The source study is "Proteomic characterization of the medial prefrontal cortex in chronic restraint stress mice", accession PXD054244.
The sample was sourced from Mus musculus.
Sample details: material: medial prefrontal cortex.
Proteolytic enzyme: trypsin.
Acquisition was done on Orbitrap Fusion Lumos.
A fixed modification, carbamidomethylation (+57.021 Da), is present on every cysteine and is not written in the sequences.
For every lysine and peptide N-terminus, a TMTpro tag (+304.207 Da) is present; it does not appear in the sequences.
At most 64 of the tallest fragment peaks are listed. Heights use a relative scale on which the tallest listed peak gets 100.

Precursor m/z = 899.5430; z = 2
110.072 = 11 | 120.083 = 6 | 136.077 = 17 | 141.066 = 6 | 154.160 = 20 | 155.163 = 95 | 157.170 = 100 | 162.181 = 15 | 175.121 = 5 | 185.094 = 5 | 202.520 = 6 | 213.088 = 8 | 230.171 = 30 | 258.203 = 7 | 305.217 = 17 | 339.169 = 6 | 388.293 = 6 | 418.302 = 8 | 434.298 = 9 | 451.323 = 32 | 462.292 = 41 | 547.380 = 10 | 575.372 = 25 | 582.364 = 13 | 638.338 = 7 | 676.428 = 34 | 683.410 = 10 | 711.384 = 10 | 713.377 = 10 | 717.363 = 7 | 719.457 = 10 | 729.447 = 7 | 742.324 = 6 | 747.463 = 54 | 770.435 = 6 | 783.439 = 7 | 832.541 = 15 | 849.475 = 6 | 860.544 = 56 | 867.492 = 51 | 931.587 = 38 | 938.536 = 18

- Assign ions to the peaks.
  451.323 is y1+ +K, 582.364 is y2+ +M, 683.410 is y3+ +T, 770.435 is y4+ +S, 867.492 is y5+ +P, 938.536 is y6+ +A, 747.463 is b4+, 860.544 is b5+ +L, 931.587 is b6+ +A, 434.298 is y1-NH3+, 849.475 is y5-H2O+, 729.447 is b4-H2O+, 305.217 is tag ion

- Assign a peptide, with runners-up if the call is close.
  EIVTLAPSTMK
Certainty: 98%